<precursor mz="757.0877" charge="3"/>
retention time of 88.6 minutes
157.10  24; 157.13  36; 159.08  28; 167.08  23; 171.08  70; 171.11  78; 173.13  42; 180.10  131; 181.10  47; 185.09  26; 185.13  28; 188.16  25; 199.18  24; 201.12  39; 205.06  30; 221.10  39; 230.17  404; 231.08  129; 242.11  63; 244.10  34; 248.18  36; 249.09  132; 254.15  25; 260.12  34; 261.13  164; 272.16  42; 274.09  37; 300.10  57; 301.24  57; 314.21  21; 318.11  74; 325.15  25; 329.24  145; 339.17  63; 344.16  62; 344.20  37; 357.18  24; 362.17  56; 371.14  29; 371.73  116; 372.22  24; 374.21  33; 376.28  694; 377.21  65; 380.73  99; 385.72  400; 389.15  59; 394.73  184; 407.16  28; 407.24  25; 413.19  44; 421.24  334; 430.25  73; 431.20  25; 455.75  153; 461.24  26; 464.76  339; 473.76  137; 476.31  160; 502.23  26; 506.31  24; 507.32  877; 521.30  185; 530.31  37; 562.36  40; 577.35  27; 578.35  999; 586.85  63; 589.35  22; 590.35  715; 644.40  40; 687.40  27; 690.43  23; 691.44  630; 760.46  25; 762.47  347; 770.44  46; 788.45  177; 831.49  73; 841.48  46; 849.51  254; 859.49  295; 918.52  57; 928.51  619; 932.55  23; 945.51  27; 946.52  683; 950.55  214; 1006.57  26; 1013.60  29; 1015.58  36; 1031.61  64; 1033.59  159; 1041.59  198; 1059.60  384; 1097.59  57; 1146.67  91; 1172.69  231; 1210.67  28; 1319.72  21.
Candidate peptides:
1. [TMT6plex]-VFNPTASIIM[Oxidation]TSALAMK[TMT6plex] (firm)
Molecular formula: C96[13C]8H175N21[15N]2O28S2
Calculated monoisotopic mass: 2268.2627 Da
Precursor error: -9.5 ppm
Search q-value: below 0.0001
Neutral mass: 2268.241 Da
Residues whose order the peaks leave open: none
Marked peaks: 578.35 = y3, 507.32 = y2, 590.35 = b3, 376.28 = y1, 946.52 = b7, 691.44 = y4, 928.51 = b7-H2O, 230.17 = tag ion, 1059.60 = b8, 762.47 = y5, 859.49 = b6, 849.51 = y6, 1172.69 = b9, 950.55 = y7, 1041.59 = b8-H2O, 788.45 = b5, 261.13 = internal-IM[Oxidation], 476.31 = b2, 1033.59 = y8-CH4SO, 329.24 = b1, 249.09 = internal-M[Oxidation]T, 231.08 = internal-M[Oxidation]T-H2O, 1146.67 = y9-CH4SO, 831.49 = y6-H2O, 1031.61 = a8, 242.11 = internal-TAS-H2O, 344.16 = internal-IM[Oxidation]T-H2O, 301.24 = a1, 1097.59 = y8, 918.52 = a7, 362.17 = internal-IM[Oxidation]T, 770.44 = b5-H2O, 841.48 = b6-H2O, 272.16 = internal-ASI, 173.13 = internal-SI-CO, 562.36 = a3, 221.10 = internal-M[Oxidation]T-CO, 201.12 = internal-SI, 157.13 = internal-AL-CO, 260.12 = internal-TAS, 374.21 = internal-IIM[Oxidation], 185.13 = internal-AL, 1210.67 = y9, 159.08 = internal-AS, 407.16 = internal-M[Oxidation]TSA, 687.40 = b4, 461.24 = internal-SIIM[Oxidation], 760.46 = a5, 254.15 = internal-ASI-H2O, 357.18 = internal-PTAS, 932.55 = y7-H2O, 314.21 = internal-SII, 1319.72 = b10

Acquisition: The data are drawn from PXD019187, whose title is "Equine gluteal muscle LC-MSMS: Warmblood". Organism: Equus caballus. Sample details: strain: Warmblood; material: gluteus medius muscle; mixed groups: myofibrillar myopathy and control horses in one TMT10 set; extract: RIPA buffer protein extract, tryptic peptides. The peptides come from proteins digested with trypsin. MS used: Q Exactive HF.